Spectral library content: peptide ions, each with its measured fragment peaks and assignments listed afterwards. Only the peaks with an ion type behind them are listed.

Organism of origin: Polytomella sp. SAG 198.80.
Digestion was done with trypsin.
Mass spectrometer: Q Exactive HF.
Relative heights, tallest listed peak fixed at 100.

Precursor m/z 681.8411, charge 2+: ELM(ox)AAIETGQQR
372.161 23 b3-H2O
443.193 9 b4-H2O
589.308 25 y5
718.348 42 y6
831.431 53 y7
902.478 47 y8
932.424 100 b9
973.504 43 y9
P(correct): 0.99